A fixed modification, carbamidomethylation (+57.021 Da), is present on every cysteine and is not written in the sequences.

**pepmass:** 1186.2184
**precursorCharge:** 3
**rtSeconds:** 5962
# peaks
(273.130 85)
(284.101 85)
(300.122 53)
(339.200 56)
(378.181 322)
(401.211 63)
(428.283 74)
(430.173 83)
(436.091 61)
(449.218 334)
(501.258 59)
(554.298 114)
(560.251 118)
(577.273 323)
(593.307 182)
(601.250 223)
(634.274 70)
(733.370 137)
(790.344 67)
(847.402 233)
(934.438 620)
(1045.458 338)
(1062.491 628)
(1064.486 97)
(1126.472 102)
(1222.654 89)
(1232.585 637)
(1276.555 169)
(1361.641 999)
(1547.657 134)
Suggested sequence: NWEGFGPDPYLTGIAM[Oxidation]SETIEGIQSNGVQACAK, good, 90%
Share of listed intensity explained: 79%; Cleavages seen: 12 of 32
Ion assignments: 378.181 [y(3)], 449.218 [y(4)], 577.273 [y(5)], 733.370 [y(7)], 847.402 [y(8)], 934.438 [y(9)], 1062.491 [y(10)], 1232.585 [y(12)], 1361.641 [y(13)], 430.173 [b(3)], 634.274 [b(5)], 1276.555 [b(11)], 560.251 [y(5)-NH3], 1045.458 [y(10)-NH3], 284.101 [b(2)-NH3], 273.130 [a(2)]

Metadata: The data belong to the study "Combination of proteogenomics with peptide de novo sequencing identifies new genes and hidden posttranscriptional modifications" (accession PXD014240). Sample origin: Sordaria macrospora. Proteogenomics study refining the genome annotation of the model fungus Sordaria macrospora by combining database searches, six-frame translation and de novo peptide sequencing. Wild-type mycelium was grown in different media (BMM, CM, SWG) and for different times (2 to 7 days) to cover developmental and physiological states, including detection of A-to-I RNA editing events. Sample details: strain: R19027 (wild type); genotype: wild type; genome: PRJNA391581; material: mycelium; time: 7 days; medium: BMM liquid medium; method: trypsin digestion, pH 8. enzyme=trypsin.